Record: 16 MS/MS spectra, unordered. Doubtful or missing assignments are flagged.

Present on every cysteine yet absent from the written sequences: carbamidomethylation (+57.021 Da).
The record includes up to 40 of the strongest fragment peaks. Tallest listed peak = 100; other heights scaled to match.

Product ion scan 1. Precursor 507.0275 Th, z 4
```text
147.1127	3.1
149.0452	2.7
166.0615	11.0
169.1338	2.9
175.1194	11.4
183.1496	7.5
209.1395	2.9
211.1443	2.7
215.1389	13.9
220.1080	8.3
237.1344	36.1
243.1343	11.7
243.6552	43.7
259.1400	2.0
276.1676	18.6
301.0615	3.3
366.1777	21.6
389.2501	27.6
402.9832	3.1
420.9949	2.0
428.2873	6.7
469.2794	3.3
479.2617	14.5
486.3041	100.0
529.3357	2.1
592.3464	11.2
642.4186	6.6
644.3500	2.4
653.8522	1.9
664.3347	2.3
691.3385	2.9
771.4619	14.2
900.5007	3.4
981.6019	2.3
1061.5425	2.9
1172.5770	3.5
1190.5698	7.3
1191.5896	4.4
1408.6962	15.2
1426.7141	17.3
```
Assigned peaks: 175.1194 (y1) | 276.1676 (y2) | 389.2501 (y3) | 486.3041 (y4) | 243.6552 (y4 2+) | 237.1344 (b2) | 366.1777 (b3) | 479.2617 (b4) | 592.3464 (b5) | 1426.7141 (b12) | 259.1400 (y2-NH3) | 469.2794 (y4-NH3) | 644.3500 (y11-H2O 2+) | 1408.6962 (b12-H2O) | 209.1395 (a2) | 183.1496 (internal LP-CO) | 211.1443 (internal LP) | 215.1389 (internal LT) | 243.1343 (internal EL)
ID: VHELIQQYRDGSLPLTR
Assignment confidence: 99%

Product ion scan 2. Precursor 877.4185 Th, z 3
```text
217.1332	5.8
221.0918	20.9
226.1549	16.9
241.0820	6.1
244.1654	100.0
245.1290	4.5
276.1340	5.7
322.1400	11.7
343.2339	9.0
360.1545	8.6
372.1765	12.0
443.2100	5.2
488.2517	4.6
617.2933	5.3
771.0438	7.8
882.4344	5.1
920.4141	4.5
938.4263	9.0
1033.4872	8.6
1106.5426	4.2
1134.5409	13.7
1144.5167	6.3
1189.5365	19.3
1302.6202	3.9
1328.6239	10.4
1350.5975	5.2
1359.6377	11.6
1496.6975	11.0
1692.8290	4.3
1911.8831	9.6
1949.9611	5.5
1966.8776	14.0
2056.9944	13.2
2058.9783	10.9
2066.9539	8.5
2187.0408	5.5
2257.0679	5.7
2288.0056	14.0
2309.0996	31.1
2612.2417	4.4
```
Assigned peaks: 244.1654 (y2) | 343.2339 (y3) | 882.4344 (y7) | 1189.5365 (y9) | 1302.6202 (y10) | 1359.6377 (y11) | 1496.6975 (y12) | 1692.8290 (y14) | 1949.9611 (y16) | 1106.5426 (y18 2+) | 2309.0996 (y19) | 221.0918 (b2) | 322.1400 (b3) | 938.4263 (b8) | 1134.5409 (b10) | 1328.6239 (b12) | 1911.8831 (b16) | 2288.0056 (b19) | 1144.5167 (b19 2+) | 226.1549 (y2-H2O) | 920.4141 (b8-H2O) | 217.1332 (internal PF-CO) | 245.1290 (internal PF) | 360.1545 (internal PFD) | 488.2517 (internal PFDK) | 617.2933 (internal PFDKE)
ID: YGTPFDKEPVHGICFYFNDVPK
Assignment confidence: 99%

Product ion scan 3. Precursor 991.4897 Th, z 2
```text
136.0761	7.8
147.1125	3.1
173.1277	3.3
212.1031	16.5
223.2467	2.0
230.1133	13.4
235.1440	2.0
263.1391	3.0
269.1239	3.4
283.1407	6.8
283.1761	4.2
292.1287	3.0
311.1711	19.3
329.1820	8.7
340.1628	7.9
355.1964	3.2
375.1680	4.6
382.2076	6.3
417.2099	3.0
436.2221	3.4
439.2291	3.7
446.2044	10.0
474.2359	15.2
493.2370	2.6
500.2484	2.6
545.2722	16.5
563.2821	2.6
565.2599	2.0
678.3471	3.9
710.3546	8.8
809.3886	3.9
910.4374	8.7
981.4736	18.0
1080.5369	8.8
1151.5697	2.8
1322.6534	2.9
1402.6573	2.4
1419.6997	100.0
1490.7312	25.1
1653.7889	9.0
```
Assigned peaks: 147.1125 (y1) | 436.2221 (y4) | 565.2599 (y5) | 678.3471 (y6) | 809.3886 (y7) | 910.4374 (y8) | 981.4736 (y9) | 1080.5369 (y10) | 1151.5697 (y11) | 1322.6534 (y13) | 1419.6997 (y14) | 710.3546 (y14 2+) | 1490.7312 (y15) | 1653.7889 (y16) | 230.1133 (b3) | 329.1820 (b4) | 563.2821 (b6) | 1402.6573 (y14-NH3) | 212.1031 (b3-H2O) | 311.1711 (b4-H2O) | 474.2359 (b5-H2O) | 545.2722 (b6-H2O) | 235.1440 (internal VY-CO) | 263.1391 (internal VY) | 269.1239 (internal PGN) | 340.1628 (internal APGN) | 439.2291 (internal PGNAV) | 136.0761 (Imm-Y)
ID: GATVYAPGNAVATMIESMAK
Assignment confidence: 99%

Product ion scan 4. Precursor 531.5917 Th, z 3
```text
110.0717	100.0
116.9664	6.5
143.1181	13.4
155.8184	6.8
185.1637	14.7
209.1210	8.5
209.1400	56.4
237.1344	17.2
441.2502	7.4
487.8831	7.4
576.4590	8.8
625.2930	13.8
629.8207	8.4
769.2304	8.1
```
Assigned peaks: 625.2930 (y5) | 237.1344 (b2) | 209.1400 (a2) | 110.0717 (Imm-H)
ID: HVIFGYNHFESSR
Assignment confidence: 60%

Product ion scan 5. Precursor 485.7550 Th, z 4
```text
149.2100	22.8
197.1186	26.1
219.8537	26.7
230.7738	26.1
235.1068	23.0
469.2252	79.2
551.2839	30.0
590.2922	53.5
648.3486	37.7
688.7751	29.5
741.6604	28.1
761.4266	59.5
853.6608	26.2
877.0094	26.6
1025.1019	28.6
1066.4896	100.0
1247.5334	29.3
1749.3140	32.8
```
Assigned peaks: 469.2252 (y8 2+) | 1066.4896 (y9) | 590.2922 (y10 2+) | 648.3486 (b6) | 761.4266 (b7)
ID: NVHPTVIIEGYDRAAER
Assignment confidence: 90%

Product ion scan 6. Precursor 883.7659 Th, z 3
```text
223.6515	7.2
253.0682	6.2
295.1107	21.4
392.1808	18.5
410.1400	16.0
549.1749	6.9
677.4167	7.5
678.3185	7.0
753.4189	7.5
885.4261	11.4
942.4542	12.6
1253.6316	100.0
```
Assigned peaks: 885.4261 (y7) | 942.4542 (y8) | 1253.6316 (y11) | 295.1107 (b2) | 410.1400 (b3)
ID: M(+15.99)FDMWSEVLKLPTIGPMYAFTR
Assignment confidence: 60%

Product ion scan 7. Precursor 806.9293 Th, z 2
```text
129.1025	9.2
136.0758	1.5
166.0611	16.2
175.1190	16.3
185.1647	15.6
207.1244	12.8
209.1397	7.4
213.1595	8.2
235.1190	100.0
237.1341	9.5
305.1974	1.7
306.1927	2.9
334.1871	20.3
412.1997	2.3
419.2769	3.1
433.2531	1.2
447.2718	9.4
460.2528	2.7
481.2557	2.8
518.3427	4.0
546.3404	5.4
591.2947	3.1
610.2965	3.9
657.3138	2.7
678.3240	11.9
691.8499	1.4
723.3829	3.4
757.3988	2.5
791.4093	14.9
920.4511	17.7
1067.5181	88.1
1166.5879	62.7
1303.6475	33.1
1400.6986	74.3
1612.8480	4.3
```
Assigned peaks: 175.1190 (y1) | 460.2528 (y4) | 591.2947 (y5) | 678.3240 (y6) | 791.4093 (y7) | 920.4511 (y8) | 1067.5181 (y9) | 1166.5879 (y10) | 1303.6475 (y11) | 1400.6986 (y12) | 757.3988 (y13 2+) | 213.1595 (b2) | 447.2718 (b4) | 546.3404 (b5) | 691.8499 (y12-H2O 2+) | 185.1647 (a2) | 419.2769 (a4) | 518.3427 (a5) | 1612.8480 (parent) | 207.1244 (internal PH-CO) | 209.1397 (internal HV-CO) | 235.1190 (internal PH) | 237.1341 (internal HV) | 334.1871 (internal PHV) | 481.2557 (internal PHVF) | 610.2965 (internal PHVFE) | 723.3829 (internal PHVFEL)
ID: VLPHVFELSMGIDR
Assignment confidence: 99%

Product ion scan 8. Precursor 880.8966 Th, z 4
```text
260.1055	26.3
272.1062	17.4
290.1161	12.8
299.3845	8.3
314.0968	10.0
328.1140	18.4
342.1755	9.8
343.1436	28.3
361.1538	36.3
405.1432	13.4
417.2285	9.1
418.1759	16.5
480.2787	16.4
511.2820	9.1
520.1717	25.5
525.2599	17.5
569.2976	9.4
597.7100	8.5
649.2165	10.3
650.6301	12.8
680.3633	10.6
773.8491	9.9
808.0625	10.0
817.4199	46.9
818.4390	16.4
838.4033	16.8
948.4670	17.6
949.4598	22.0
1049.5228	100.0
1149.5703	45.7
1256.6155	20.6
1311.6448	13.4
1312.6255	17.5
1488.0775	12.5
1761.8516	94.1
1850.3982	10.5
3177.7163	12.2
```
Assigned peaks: 480.2787 (y4) | 680.3633 (y6) | 817.4199 (y7) | 948.4670 (y8) | 1049.5228 (y9) | 525.2599 (y9 2+) | 1311.6448 (y11) | 1256.6155 (y21 2+) | 260.1055 (b3) | 361.1538 (b4) | 418.1759 (b5) | 1312.6255 (y22-NH3 2+) | 343.1436 (b4-H2O) | 272.1062 (internal GMT-H2O) | 290.1161 (internal GMT) | 328.1140 (internal PDD) | 405.1432 (internal TGMD) | 569.2976 (internal PDDIK)
ID: AGMTGMDDTEPDDIKM(+15.99)KLDEYVTMHEAFSVK
Assignment confidence: 85%

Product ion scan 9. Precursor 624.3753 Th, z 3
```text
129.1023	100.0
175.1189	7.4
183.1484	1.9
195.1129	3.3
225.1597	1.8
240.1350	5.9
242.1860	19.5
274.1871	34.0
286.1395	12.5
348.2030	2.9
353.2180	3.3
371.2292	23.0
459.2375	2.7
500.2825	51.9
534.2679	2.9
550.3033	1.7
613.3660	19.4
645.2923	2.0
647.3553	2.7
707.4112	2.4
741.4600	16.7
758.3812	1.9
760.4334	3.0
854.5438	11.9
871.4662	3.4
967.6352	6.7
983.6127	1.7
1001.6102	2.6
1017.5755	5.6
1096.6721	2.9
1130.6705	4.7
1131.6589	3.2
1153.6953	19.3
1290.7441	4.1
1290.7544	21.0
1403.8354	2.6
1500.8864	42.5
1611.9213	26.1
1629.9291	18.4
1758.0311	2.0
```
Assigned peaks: 175.1189 (y1) | 274.1871 (y2) | 500.2825 (y4) | 613.3660 (y5) | 741.4600 (y6) | 854.5438 (y7) | 967.6352 (y8) | 1096.6721 (y9) | 1153.6953 (y10) | 1290.7544 (y11) | 1403.8354 (y12) | 1500.8864 (y13) | 1629.9291 (y14) | 1758.0311 (y15) | 242.1860 (b2) | 371.2292 (b3) | 1017.5755 (b9) | 1611.9213 (y14-H2O) | 225.1597 (b2-NH3) | 353.2180 (b3-H2O) | 348.2030 (internal PIH) | 534.2679 (internal PIHGE) | 647.3553 (internal PIHGEL)
ID: LKEPIHGELLKIPEVR
Assignment confidence: 99%

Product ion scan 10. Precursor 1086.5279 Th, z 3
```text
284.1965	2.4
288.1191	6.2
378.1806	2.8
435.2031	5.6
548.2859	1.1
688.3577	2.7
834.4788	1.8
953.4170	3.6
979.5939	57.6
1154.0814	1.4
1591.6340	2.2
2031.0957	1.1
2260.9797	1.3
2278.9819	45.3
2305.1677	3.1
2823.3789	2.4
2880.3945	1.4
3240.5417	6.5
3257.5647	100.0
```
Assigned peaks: 378.1806 (y3) | 435.2031 (y4) | 548.2859 (y5) | 953.4170 (y9) | 1591.6340 (y14) | 2278.9819 (y20) | 284.1965 (b3) | 979.5939 (b9) | 2305.1677 (b20) | 2823.3789 (b25) | 2880.3945 (b26) | 2260.9797 (y20-H2O) | 3257.5647 (parent) | 688.3577 (internal PGRFVM)
ID: LGLIPLRTDPGRFVMPHECDCGSTLGCAK
Assignment confidence: 90%

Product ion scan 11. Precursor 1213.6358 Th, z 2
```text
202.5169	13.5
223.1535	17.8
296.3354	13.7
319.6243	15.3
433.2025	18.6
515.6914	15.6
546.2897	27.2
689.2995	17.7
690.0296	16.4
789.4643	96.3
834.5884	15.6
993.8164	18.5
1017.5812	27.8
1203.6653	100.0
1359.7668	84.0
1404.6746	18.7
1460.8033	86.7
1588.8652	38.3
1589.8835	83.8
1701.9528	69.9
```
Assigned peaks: 789.4643 (y7) | 1017.5812 (y9) | 1203.6653 (y11) | 1359.7668 (y13) | 1460.8033 (y14) | 1588.8652 (y15) | 1701.9528 (y16) | 546.2897 (internal PTSFI)
ID: EYPTSFIQTGVSVIDGMLTLVR
Assignment confidence: 90%

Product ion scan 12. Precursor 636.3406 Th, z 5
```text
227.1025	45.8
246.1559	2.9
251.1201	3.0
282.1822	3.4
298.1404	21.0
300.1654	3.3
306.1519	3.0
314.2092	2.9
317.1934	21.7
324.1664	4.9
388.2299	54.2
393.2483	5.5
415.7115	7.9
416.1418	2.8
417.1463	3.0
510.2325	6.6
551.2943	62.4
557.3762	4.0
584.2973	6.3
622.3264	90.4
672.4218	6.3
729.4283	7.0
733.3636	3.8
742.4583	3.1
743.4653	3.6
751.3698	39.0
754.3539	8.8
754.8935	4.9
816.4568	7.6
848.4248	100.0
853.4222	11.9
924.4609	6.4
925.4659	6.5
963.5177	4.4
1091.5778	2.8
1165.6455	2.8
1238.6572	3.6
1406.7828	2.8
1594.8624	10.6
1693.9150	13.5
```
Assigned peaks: 246.1559 (y2) | 317.1934 (y3) | 388.2299 (y4) | 551.2943 (y5) | 622.3264 (y6) | 751.3698 (y7) | 848.4248 (y8) | 324.1664 (b3) | 510.2325 (b5) | 754.3539 (b7) | 853.4222 (b8) | 924.4609 (b9) | 584.2973 (b11 2+) | 754.8935 (b14 2+) | 300.1654 (y3-NH3) | 733.3636 (y7-H2O) | 415.7115 (y8-H2O 2+) | 227.1025 (internal PE) | 282.1822 (internal PAI) | 298.1404 (internal APE) | 925.4659 (b9 M+1)
ID: SVHDALMVAKDVLEKPAIVAGGGAPEAYAAAR
Assignment confidence: 90%

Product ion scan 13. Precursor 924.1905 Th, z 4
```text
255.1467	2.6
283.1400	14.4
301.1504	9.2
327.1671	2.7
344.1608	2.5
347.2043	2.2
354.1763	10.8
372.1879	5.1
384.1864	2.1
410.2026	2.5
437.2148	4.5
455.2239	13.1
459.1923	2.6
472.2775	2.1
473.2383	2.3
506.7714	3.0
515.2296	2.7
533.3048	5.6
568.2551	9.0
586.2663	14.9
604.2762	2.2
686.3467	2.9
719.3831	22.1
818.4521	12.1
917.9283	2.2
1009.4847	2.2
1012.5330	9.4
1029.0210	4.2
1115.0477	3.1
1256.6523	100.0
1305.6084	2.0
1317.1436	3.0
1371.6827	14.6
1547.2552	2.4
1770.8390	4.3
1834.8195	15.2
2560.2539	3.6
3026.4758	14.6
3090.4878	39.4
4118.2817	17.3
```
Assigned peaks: 347.2043 (y3) | 533.3048 (y5) | 719.3831 (y6) | 818.4521 (y7) | 1012.5330 (y9) | 506.7714 (y9 2+) | 1256.6523 (y11) | 1371.6827 (y12) | 686.3467 (y12 2+) | 3090.4878 (y27) | 301.1504 (b4) | 372.1879 (b5) | 473.2383 (b6) | 604.2762 (b7) | 3026.4758 (y27-CH4SO) | 283.1400 (b4-H2O) | 354.1763 (b5-H2O) | 455.2239 (b6-H2O) | 586.2663 (b7-H2O) | 459.1923 (internal PVM(+15.99)D)
ID: AGATATMPVM(+15.99)DAFWGDRMGQLVDPFGHVWSVATR
Assignment confidence: 45%
Alternative assignments: AGATATMPVMDAFWGDRM(+15.99)GQLVDPFGHVWSVATR, 45%
Positional isomers that this scan does not fully resolve.

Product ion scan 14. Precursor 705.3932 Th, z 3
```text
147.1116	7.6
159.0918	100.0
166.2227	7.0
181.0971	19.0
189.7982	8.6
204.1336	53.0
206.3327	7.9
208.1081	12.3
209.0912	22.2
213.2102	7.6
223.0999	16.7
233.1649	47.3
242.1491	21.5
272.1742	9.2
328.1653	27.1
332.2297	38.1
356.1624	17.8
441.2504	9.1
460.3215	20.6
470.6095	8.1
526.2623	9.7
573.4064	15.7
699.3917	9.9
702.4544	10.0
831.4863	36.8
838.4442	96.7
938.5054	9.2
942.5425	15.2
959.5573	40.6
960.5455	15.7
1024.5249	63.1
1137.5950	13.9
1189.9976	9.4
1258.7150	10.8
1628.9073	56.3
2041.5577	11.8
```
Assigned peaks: 147.1116 (y1) | 204.1336 (y2) | 332.2297 (y3) | 460.3215 (y4) | 573.4064 (y5) | 702.4544 (y6) | 831.4863 (y7) | 959.5573 (y8) | 1258.7150 (y10) | 1628.9073 (y14) | 942.5425 (y8-NH3) | 208.1081 (b2-H2O) | 209.0912 (b2-NH3) | 356.1624 (b3-NH3) | 526.2623 (b5-NH3) | 838.4442 (b8-H2O) | 1024.5249 (b9-H2O) | 1137.5950 (b10-H2O) | 699.3917 (parent-H2O 3+) | 242.1491 (internal IQ) | 159.0918 (Imm-W)
ID: QPFLGALEWIQEEIKKGK
Assignment confidence: 99%

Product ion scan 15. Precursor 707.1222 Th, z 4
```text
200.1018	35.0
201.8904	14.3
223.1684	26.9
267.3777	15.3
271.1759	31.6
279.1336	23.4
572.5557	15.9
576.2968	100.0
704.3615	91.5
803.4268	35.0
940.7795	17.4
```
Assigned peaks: 576.2968 (y6) | 704.3615 (y7) | 803.4268 (y8) | 200.1018 (b3) | 271.1759 (y3-H2O)
ID: AAGVAAIDAIWQKVDDIDGLVQDATAAK
Assignment confidence: 60%

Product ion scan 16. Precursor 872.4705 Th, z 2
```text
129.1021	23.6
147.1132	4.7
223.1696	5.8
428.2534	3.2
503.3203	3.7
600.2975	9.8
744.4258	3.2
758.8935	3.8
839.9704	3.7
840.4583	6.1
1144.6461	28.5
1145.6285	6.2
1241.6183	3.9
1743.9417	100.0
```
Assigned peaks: 147.1132 (y1) | 503.3203 (y5) | 1144.6461 (y11) | 758.8935 (y15 2+) | 600.2975 (b6) | 1241.6183 (b12) | 129.1021 (y1-H2O) | 1743.9417 (parent)
ID: VKAGEDPAKVMDSLGVK
Assignment confidence: 90%

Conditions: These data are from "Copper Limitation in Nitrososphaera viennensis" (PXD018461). The analysed material came from Nitrososphaera viennensis EN76. Digestion protease: trypsin. Spectra from Q Exactive Plus. Multiply charged fragments may be listed at their singly charged m/z, since the data were charge-deconvoluted.